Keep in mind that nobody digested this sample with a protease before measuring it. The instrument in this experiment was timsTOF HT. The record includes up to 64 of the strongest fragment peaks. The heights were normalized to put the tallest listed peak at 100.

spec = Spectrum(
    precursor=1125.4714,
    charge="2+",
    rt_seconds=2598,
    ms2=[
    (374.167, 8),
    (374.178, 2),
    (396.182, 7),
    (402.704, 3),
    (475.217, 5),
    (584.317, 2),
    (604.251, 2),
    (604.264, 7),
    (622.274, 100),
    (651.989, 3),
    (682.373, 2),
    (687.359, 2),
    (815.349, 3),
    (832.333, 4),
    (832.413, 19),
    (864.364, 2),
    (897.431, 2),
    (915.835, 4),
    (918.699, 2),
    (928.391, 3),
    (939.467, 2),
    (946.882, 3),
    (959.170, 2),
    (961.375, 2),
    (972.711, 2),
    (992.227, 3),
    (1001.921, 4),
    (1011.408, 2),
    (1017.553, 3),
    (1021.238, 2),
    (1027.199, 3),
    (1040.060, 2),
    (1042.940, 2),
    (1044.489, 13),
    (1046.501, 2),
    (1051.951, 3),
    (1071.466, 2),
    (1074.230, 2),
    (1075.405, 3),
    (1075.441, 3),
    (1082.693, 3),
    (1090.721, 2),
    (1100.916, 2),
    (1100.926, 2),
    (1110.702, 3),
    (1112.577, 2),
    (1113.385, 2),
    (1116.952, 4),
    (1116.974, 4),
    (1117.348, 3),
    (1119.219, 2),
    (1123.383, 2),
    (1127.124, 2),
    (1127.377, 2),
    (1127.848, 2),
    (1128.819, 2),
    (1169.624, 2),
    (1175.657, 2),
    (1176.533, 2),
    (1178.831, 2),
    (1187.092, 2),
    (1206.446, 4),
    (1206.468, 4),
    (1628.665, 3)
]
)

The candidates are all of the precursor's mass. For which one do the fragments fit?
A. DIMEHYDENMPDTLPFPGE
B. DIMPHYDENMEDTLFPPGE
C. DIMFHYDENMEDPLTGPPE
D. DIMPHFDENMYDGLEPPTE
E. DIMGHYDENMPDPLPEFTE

Candidate E: DIMGHYDENMPDPLPEFTE.

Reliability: 0.99
Explained peaks:
y3 396.182
PEFT internal 475.217
y5-H2O 604.264
y5 622.274
b7 832.333
y7 832.413
b8 961.375
y17^2 1011.408
b18-H2O^2 1042.940
y9 1044.489
b18^2 1051.951
b9 1075.405
p-NH3^2 1116.952
b10 1206.446
b14 1628.665